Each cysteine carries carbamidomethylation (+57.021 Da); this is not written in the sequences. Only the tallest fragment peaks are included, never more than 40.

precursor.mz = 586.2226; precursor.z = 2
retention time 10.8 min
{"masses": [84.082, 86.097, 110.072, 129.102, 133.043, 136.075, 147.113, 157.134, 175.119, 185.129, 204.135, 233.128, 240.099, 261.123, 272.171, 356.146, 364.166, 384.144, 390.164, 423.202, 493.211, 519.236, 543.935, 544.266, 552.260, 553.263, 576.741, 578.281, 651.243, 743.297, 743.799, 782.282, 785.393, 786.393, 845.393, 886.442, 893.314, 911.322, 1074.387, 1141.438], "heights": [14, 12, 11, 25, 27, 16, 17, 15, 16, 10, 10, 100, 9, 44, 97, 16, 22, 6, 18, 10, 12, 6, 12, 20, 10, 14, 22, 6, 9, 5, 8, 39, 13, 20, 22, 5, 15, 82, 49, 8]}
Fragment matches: y1 +K (147.113), y2 +G (204.135), y3 +C (364.166), y4 +E (493.211), y6 +CE (782.282), y7 +E (911.322), y8 +Y (1074.387), b2 +PY (261.123), b3 +E (390.164), y1-H2O (129.102), y7-H2O (893.314), a2 (233.128), immonium K-NH3 (84.082), immonium C(cam) (133.043), immonium Y (136.075)
Best candidate: PYECEECGK
Match confidence: more likely than not, 80%
Could also be: PYECQ(+0.98)ECGK (less likely, 10%)
More than one peptide fits the precursor and some of the fragments.

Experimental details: Derived from Homo sapiens. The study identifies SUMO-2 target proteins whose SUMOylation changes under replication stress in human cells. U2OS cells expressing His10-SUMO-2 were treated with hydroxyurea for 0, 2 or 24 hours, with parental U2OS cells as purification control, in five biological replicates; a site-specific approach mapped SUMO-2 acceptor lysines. Sample details: strain: U2OS; treatment: hydroxyurea; time: 2 h; extract: His10-SUMO-2 conjugate purification (denaturing). The enzyme used for digestion was trypsin. The peptide ions were fragmented by HCD.